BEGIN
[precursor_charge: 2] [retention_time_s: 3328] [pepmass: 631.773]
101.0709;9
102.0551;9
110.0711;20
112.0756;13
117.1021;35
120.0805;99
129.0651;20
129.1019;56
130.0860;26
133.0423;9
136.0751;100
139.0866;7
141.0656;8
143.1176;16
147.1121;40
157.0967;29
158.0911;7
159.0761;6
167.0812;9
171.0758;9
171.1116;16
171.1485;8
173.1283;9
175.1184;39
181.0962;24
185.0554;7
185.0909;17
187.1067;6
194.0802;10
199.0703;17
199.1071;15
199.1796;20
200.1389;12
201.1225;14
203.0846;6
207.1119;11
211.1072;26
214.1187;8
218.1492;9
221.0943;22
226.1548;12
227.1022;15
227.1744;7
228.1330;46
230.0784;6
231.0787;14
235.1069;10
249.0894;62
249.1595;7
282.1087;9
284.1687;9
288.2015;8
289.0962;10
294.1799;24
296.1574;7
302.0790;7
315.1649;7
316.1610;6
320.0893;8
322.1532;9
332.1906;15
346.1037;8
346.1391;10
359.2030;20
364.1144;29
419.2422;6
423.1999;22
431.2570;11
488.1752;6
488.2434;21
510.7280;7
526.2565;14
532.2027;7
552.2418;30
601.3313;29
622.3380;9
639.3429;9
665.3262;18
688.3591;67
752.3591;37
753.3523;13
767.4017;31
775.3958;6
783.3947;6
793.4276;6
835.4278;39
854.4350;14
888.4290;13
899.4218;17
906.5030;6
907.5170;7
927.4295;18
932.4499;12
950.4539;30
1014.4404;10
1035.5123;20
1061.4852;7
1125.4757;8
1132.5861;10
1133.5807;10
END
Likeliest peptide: M(ox)TDFSLETM(ox)R
Certainty: confident, 99%
Calculated monoisotopic mass: 1261.5319 Da
Cleavages seen: 8 of 9
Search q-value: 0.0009
Neutral mass: 1261.531 Da
Annotated peaks:
ion	m/z
imm(E)	102.0551
imm(F)	120.0805
y1-NH3	158.0911
y1	175.1184
b2-CH4SO	185.0909
a2	221.0943
b2-H2O	231.0787
b2	249.0894
y2	322.1532
b3-H2O	346.1037
y3-CH4SO	359.2030
b3	364.1144
y3	423.1999
y4-CH4SO	488.2434
y4	552.2418
y5-CH4SO	601.3313
y5	665.3262
y6-CH4SO	688.3591
y6	752.3591
y7-CH4SO	835.4278
y7	899.4218
y8-CH4SO	950.4539

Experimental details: Protease: trypsin. Measured on Q Exactive (HCD).